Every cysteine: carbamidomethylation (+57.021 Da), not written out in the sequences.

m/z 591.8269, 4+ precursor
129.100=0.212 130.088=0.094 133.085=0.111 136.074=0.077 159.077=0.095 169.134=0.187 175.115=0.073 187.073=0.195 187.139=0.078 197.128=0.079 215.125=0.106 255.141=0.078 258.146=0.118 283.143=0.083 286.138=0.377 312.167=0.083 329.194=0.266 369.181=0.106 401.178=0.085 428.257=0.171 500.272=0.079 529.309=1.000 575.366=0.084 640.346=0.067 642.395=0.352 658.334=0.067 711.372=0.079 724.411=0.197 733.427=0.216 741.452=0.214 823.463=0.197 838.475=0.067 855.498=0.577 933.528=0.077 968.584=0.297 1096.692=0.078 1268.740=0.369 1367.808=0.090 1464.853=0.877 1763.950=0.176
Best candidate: ADVLTTGAGNPVGDKLNVITVGPR, confident
Calculated monoisotopic mass: 2363.2809 Da
Precursor error: -1.0 ppm
Matched intensity: 79%
Cleavages seen: 16 of 23
Protein: Catalase (CAT, P04040)
Residues: 24-47
Neutral mass: 2363.278 Da
Peak identities: a2+ (159.08); int(PV-CO) (169.13); b2+ (187.07); int(PV) (197.13); y2-NH3+ (255.14); a3+ (258.15); b3+ (286.14); y3-NH3+ (312.17); y3+ (329.19); y4+ (428.26); b5+ (500.27); y5+ (529.31); y6+ (642.40); b7+ (658.33); b8-H2O+ (711.37); y14-NH3++ (724.41); y7+ (741.45); y8-NH3+ (838.48); y8+ (855.50); y9+ (968.58); y10+ (1096.69); y12+ (1268.74); y13+ (1367.81); y14+ (1464.85); y18+ (1763.95)

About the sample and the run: Organisms in this study: Homo sapiens and Trypanosoma cruzi cruzi. Proteolytic enzyme: trypsin. Spectra were acquired on TripleTOF 6600.